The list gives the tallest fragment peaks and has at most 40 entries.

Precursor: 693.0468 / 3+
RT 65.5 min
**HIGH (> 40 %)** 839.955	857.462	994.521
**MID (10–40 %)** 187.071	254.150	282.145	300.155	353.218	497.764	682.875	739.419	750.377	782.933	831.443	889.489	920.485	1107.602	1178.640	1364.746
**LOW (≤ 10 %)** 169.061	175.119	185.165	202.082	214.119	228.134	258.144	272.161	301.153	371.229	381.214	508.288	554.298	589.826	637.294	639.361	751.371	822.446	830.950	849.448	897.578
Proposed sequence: EGIVNSISVALHPTANWLR
Match confidence: almost certain, 99%
PTMs: none
Molecular formula: C93H149N27O27
Error: +3.3 ppm
Bonds covered: 12 of 18
Taxon: Psylliodes chrysocephalus
Order taken from the database: E1-G2, P13-L18
Explained peaks: [(175.119, "y1"), (857.462, "y7"), (994.521, "y8"), (497.764, "y8^2+"), (1107.602, "y9"), (1178.640, "y10"), (589.826, "y10^2+"), (639.361, "y11^2+"), (1364.746, "y12"), (682.875, "y12^2+"), (739.419, "y13^2+"), (782.933, "y14^2+"), (839.955, "y15^2+"), (889.489, "y16^2+"), (187.071, "b2"), (300.155, "b3"), (830.950, "y15-H2O^2+"), (831.443, "y15-NH3^2+"), (169.061, "b2-H2O"), (282.145, "b3-H2O"), (381.214, "b4-H2O"), (272.161, "a3"), (202.082, "int(NS)"), (214.119, "int(VN)"), (258.144, "int(SVA)"), (301.153, "int(VNS)"), (371.229, "int(ISVA)")]

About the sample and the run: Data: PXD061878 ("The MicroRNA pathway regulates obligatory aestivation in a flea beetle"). Organism(s): Psylliodes chrysocephalus. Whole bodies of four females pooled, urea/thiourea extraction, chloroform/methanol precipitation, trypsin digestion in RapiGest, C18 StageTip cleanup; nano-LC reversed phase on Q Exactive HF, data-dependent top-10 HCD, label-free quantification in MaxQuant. Conditions of this sample: material: whole body, adult females (pool of 4). enzyme=trypsin. For these spectra the fragmentation method was HCD.